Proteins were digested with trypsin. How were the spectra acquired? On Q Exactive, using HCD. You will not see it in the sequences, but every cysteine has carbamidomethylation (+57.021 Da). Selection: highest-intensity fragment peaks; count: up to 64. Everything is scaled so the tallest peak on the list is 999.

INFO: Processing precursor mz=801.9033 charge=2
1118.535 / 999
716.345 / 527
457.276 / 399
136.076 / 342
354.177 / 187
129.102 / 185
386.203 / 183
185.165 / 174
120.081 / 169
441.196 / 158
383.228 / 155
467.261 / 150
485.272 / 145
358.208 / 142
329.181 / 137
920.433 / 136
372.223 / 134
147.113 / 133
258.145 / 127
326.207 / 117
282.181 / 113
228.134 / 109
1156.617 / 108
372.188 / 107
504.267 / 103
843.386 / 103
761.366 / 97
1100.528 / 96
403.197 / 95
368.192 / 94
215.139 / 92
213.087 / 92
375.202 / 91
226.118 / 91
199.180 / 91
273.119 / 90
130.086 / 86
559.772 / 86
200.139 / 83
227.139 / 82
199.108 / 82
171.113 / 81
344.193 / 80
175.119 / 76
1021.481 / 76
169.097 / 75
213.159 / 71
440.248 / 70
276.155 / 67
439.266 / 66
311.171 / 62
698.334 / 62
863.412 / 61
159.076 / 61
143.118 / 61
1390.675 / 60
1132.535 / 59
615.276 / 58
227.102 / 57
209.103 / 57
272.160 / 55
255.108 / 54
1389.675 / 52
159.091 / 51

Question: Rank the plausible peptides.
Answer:
1) GGITGVPTGFPDIDEK (very high, 99%)

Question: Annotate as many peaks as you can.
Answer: {"120.081": "immonium F", "129.102": "y1-H2O+", "130.086": "y1-NH3+", "143.118": "internal GI-CO", "147.113": "y1+", "159.076": "internal TG", "171.113": "internal GI", "199.108": "internal PT", "200.139": "a3+", "213.087": "internal PD", "215.139": "internal IT", "228.134": "b3+", "258.145": "y2-H2O+", "272.160": "internal GIT", "276.155": "y2+", "311.171": "b4-H2O+", "329.181": "b4+", "358.208": "a5+", "368.192": "b5-H2O+", "386.203": "b5+", "403.197": "internal PTGF", "441.196": "internal PDID", "457.276": "a6+", "467.261": "b6-H2O+", "485.272": "b6+", "504.267": "y4+", "559.772": "y10++", "615.276": "internal PTGFPD", "698.334": "y6-H2O+", "716.345": "y6+", "863.412": "y7+", "920.433": "y8+", "1021.481": "y9+", "1100.528": "y10-H2O+", "1118.535": "y10+"}